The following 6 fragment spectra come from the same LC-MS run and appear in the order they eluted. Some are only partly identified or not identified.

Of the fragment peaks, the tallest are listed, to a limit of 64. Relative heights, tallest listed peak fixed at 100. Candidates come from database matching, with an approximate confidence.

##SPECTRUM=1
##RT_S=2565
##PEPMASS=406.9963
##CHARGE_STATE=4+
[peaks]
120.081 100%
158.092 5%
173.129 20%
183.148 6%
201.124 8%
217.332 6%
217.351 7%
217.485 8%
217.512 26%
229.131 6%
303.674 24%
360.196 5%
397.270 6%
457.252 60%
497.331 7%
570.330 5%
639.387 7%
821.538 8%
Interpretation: FSLVNRKPILPNAR, probability 0.90
Share of listed intensity explained: 60%
Peaks accounted for:
120.081 → F immonium
158.092 → y1-NH3+
229.131 → y4++
360.196 → y3+
457.252 → y4+
570.330 → y5+
639.387 → y11++

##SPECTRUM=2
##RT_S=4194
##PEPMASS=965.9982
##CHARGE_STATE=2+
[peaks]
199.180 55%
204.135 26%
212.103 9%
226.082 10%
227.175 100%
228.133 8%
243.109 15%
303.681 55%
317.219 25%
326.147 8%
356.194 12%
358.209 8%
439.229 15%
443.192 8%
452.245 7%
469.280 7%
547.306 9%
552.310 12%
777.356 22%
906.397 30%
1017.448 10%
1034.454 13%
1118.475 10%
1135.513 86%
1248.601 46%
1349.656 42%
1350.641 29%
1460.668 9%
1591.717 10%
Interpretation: AKDYTELAQDIVSHVGGK, probability 0.60; or none of these, probability 0.40
Peaks accounted for:
204.135 → y2+
1135.513 → b10+
1248.601 → b11+

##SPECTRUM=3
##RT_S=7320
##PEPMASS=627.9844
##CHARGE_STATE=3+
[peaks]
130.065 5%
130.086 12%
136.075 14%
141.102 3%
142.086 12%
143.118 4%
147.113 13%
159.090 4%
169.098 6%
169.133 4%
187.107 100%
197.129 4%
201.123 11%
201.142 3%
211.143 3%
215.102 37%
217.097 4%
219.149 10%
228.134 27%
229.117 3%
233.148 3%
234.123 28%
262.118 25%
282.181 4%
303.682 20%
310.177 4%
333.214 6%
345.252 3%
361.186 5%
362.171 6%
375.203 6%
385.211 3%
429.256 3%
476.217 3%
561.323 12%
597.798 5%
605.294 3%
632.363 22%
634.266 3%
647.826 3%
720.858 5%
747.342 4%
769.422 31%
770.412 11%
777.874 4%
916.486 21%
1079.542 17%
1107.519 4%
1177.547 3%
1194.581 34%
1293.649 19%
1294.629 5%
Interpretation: DVINFVDYFHALDSVK, probability 0.99
Share of listed intensity explained: 78%
Peaks accounted for:
130.086 → y1-NH3+
136.075 → Y immonium
147.113 → y1+
187.107 → a2+
201.123 → LD-CO internal
215.102 → b2+
228.134 → IN internal
229.117 → LD internal
234.123 → NF-CO internal
262.118 → NF internal
310.177 → b3-H2O+
333.214 → y3+
361.186 → NFV internal
362.171 → FVD internal
375.203 → INF internal
385.211 → y7++
561.323 → y5+
597.798 → y10++
632.363 → y6+
720.858 → y12++
769.422 → y7+
777.874 → y13++
916.486 → y8+
1079.542 → y9+
1177.547 → y10-NH3+
1194.581 → y10+
1293.649 → y11+

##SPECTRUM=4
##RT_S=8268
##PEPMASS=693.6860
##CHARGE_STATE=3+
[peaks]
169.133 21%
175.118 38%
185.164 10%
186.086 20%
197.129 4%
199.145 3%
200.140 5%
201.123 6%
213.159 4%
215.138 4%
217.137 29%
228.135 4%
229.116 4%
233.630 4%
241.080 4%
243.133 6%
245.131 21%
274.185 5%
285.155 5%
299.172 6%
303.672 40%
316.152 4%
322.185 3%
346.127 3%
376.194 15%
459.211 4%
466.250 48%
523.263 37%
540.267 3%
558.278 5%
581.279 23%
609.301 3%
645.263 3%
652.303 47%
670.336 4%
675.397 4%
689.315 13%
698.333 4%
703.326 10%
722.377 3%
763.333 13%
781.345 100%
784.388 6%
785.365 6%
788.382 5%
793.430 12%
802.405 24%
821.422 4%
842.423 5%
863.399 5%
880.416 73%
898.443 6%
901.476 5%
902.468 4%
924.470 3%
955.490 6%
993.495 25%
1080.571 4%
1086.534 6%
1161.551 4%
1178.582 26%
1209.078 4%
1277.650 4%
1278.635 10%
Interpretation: IMLETDVVGQLVEEFSNR, probability 0.99
Share of listed intensity explained: 70%
Peaks accounted for:
175.118 → y1+
185.164 → LV-CO internal
186.086 → GQ internal
199.145 → VV internal
201.123 → VE-CO internal
213.159 → LV internal
215.138 → LE-CO internal
217.137 → a2+
229.116 → VE internal
243.133 → LE internal
245.131 → b2+
285.155 → VGQ internal
299.172 → GQL internal
316.152 → TDV internal
376.194 → y3+
459.211 → LETD internal
523.263 → y4+
581.279 → y10-NH3++
652.303 → y5+
703.326 → b6+
763.333 → y6-H2O+
781.345 → y6+
784.388 → b7-H2O+
788.382 → y14-NH3++
802.405 → b7+
863.399 → y7-NH3+
880.416 → y7+
901.476 → b8+
993.495 → y8+
1086.534 → b10+
1161.551 → y10-NH3+
1178.582 → y10+
1277.650 → y11+
Probable second peptide in the scan: ALHDNFSIKEGLMTTIHAYTGDQMVLDGPHR [z=5] - b3+ 322.185, y4+ 466.250, y7+ 793.430, b8+ 898.443, y8+ 924.470

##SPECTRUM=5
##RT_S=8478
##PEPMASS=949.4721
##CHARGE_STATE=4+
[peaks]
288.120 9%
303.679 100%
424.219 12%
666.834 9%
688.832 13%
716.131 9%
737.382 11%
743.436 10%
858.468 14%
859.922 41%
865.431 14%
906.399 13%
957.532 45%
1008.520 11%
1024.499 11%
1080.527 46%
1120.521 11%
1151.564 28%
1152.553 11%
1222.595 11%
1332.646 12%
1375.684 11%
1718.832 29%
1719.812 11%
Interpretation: TGEVINWNGYQLVVAMMGIPNTNDNHIYLLYNK, probability 0.60; or none of these, probability 0.40
Peaks accounted for:
288.120 → b3+
424.219 → y3+
859.922 → y14++
1152.553 → y20-NH3++
1375.684 → b12+
1718.832 → y14+

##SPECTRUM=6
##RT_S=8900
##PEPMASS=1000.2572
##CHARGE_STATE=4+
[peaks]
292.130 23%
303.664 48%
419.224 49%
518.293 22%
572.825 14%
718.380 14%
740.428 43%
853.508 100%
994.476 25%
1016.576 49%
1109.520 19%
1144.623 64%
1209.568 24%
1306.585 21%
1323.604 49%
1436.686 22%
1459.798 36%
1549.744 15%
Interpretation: IIDRELIYQISDYLNENDIQILNTNFEEAVSNAK, probability 0.90
Share of listed intensity explained: 87%
Peaks accounted for:
292.130 → YQ internal
419.224 → y4+
518.293 → y5+
572.825 → b9++
718.380 → y7+
740.428 → b6+
853.508 → b7+
994.476 → y9+
1016.576 → b8+
1144.623 → b9+
1209.568 → y11+
1306.585 → y12-NH3+
1323.604 → y12+
1436.686 → y13+
1459.798 → b12+

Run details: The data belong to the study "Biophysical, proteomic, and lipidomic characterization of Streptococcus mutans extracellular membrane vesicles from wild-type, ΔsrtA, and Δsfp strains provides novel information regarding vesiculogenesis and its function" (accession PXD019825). The sample was obtained from Streptococcus mutans serotype C. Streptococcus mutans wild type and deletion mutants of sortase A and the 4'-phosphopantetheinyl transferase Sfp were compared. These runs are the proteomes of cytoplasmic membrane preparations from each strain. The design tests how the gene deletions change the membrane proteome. Recorded for this sample: material: cytoplasmic membrane; medium: Terleckyj defined medium; genotype: wild type. Peptides were generated by digestion with trypsin. Instrument for these spectra: Q Exactive HF.